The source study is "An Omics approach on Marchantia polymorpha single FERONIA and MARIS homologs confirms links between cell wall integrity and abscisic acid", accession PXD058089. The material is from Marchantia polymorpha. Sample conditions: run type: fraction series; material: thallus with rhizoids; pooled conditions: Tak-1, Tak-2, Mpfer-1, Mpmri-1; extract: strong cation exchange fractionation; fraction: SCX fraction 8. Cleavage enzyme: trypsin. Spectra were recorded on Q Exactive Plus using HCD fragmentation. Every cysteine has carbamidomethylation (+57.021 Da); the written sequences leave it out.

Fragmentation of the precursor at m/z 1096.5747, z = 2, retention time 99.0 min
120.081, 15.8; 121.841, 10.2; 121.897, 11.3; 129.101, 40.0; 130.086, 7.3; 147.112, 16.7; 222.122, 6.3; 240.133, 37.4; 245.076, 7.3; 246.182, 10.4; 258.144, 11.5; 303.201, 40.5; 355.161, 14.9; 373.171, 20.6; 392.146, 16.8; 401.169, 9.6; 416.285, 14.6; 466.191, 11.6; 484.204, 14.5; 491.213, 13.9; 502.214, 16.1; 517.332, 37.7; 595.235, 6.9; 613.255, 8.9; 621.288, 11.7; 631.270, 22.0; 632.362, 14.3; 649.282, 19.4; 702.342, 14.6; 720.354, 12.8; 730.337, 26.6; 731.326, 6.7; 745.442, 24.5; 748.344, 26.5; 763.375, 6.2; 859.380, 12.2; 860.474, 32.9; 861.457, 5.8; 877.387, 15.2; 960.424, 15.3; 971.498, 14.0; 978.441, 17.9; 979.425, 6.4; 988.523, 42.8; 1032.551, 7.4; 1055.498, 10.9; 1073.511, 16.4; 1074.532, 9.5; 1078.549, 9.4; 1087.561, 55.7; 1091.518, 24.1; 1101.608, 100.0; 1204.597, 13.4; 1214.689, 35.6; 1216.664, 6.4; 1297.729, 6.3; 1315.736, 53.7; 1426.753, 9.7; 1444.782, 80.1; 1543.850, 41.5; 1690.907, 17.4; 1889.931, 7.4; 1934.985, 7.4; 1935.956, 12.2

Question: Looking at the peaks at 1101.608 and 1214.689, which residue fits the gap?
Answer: Difference 113.081, in line with leucine or isoleucine (L/I) (residue mass 113.084).

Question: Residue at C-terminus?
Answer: Lysine, K.

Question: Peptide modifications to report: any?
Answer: No modification to report.

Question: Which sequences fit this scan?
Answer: EKDEFVETILQDLDTLGVK, near certain

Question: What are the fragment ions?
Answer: 147.112 [y(1)]; 246.182 [y(2)]; 303.201 [y(3)]; 416.285 [y(4)]; 517.332 [y(5)]; 632.362 [y(6)]; 745.442 [y(7)]; 860.474 [y(8)]; 988.523 [y(9)]; 1101.608 [y(10)]; 1214.689 [y(11)]; 1315.736 [y(12)]; 1444.782 [y(13)]; 1543.850 [y(14)]; 1690.907 [y(15)]; 1934.985 [y(17)]; 258.144 [b(2)]; 373.171 [b(3)]; 502.214 [b(4)]; 649.282 [b(5)]; 748.344 [b(6)]; 877.387 [b(7)]; 978.441 [b(8)]; 1091.518 [b(9)]; 1204.597 [b(10)]; 1889.931 [b(16)]; 129.101 [y(1)-H2O]; 130.086 [y(1)-NH3]; 971.498 [y(9)-NH3]; 1297.729 [y(12)-H2O]; 1426.753 [y(13)-H2O]; 240.133 [b(2)-H2O]; 355.161 [b(3)-H2O]; 484.204 [b(4)-H2O]; 631.270 [b(5)-H2O]; 730.337 [b(6)-H2O]; 731.326 [b(6)-NH3]; 859.380 [b(7)-H2O]; 960.424 [b(8)-H2O]; 1073.511 [b(9)-H2O]; 621.288 [a(5)]; 720.354 [a(6)]; 1087.561 [prec-H2O++]; 245.076 [int. DE]; 392.146 [int. DEF]; 491.213 [int. DEFV]; 120.081 [Imm-F]